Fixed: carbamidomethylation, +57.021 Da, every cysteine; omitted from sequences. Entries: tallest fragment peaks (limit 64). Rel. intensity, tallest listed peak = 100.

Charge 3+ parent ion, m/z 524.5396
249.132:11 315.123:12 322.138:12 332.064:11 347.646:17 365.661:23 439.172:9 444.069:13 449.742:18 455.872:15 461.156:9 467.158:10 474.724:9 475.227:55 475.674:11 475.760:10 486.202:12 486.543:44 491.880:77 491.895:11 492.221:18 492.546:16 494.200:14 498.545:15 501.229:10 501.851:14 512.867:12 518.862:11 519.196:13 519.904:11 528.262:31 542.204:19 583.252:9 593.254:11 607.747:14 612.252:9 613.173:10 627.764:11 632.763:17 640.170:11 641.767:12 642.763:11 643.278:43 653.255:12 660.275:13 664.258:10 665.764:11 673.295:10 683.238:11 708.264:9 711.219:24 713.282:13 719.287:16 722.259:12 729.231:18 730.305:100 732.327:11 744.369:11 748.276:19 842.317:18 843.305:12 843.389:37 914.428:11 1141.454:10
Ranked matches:
1. KCS(ph)DSALSDHESR (0.90)
2. KCSDS(ph)ALSDHESR (0.05)
Positional isomers that this scan does not fully resolve.
Formula: C57H95N20O28PS; Backbone bonds with an ion: 7 of 12; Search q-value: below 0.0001; Observed mass: 1570.597 Da
Peak annotations (first sequence):
* 730.305 = y6
* 491.880 = prec-H3PO4+++
* 643.278 = y5
* 843.389 = y7
* 528.262 = y4
* 711.219 = b6-H2O
* 365.661 = y6++
* 729.231 = b6
* 492.221 = y9-H2O++
* 842.317 = b7
* 713.282 = y6-NH3
* 519.196 = prec-NH3+++ M+1
* 322.138 = y5++
* 722.259 = y12++
* 518.862 = prec-NH3+++
* 640.170 = b5-H2O
* 914.428 = y8
* 593.254 = y11-H3PO4++
* 501.229 = y9++

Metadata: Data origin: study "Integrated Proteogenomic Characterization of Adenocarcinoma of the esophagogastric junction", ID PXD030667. Source species: Homo sapiens. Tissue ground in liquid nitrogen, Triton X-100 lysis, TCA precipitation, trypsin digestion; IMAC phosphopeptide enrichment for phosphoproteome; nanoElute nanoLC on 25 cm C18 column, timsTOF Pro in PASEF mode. The sample was digested using trypsin.